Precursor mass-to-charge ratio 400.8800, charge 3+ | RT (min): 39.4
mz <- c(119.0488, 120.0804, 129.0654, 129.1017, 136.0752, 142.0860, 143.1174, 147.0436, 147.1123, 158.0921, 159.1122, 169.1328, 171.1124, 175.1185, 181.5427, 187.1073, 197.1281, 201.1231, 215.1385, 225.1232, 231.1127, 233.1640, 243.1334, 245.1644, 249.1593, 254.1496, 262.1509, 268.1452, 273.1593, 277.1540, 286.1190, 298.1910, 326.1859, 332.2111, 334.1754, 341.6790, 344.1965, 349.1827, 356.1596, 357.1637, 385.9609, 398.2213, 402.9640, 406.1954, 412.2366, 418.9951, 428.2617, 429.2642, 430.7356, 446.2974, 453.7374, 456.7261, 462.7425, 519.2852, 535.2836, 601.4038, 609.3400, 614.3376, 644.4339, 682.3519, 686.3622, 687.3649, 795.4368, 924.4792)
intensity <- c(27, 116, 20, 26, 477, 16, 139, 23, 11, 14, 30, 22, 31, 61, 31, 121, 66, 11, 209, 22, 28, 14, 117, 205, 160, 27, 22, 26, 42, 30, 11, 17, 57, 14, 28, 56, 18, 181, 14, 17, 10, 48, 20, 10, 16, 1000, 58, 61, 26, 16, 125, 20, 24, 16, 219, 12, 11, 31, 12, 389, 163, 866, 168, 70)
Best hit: YIEIFK(cm)SSR (confidence 75%)
Fragment matches: 120.0804 [immonium F] | 136.0752 [immonium Y] | 158.0921 [y1-NH3+] | 175.1185 [y1+] | 249.1593 [a2+] | 262.1509 [y2+] | 268.1452 [y4++] | 277.1540 [b2+] | 341.6790 [y5++] | 349.1827 [y3+] | 398.2213 [y6++] | 406.1954 [b3+] | 453.7374 [y7-H2O++] | 462.7425 [y7++] | 519.2852 [b4+] | 535.2836 [y4+] | 682.3519 [y5+] | 795.4368 [y6+] | 924.4792 [y7+]

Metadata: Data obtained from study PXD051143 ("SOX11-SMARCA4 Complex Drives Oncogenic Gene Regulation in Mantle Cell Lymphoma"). The sample was taken from Homo sapiens. Conditions of this sample: strain: JVM2; material: nuclear protein extract; genotype: BioID2 only (control); treatment: doxycycline 0.1 ug/mL and biotin 50 uM; time: 24 h; extract: streptavidin pull-down of biotinylated proteins. Enzyme used for proteolysis: trypsin. Mass spectrometer Orbitrap Fusion Lumos, fragmentation HCD.